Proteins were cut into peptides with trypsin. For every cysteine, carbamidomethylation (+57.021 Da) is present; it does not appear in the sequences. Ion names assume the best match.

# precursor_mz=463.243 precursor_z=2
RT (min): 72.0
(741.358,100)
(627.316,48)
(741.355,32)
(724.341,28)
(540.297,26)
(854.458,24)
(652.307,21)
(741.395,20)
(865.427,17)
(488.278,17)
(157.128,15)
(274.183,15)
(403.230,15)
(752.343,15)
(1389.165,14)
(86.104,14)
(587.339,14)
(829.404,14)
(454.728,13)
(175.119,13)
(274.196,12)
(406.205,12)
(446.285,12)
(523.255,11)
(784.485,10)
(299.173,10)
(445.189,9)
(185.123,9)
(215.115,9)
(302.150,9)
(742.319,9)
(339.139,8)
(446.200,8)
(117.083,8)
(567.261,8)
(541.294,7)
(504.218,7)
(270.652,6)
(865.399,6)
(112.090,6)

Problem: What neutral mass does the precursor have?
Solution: The value is 924.471 Da, the product of (m/z − 1.00728) and 2.

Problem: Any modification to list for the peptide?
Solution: No, nothing to report.

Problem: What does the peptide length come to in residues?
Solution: Residues: 8.

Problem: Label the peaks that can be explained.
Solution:
m/z 175.119: y1 +R
m/z 274.183: y2 +V
m/z 403.230: y3 +E
m/z 540.297: y4 +H
m/z 270.652: y4²⁺
m/z 627.316: y5 +S
m/z 741.358: y6 +N
m/z 854.458: y7 +L
m/z 299.173: b3 +ALN
m/z 523.255: b5 +SH
m/z 652.307: b6 +E
m/z 724.341: y6-NH3
m/z 454.728: parent-NH3²⁺
m/z 339.139: int(NSH)

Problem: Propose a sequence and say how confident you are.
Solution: ALNSHEVR
Confidence: 99%

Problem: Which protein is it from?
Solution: nicotinate-nucleotide diphosphorylase (carboxylating) (HG562_06655, A0AAE7P8S6, Helicobacter pylori), residues 113 to 120; the same sequence is also encoded elsewhere (other genes: 3).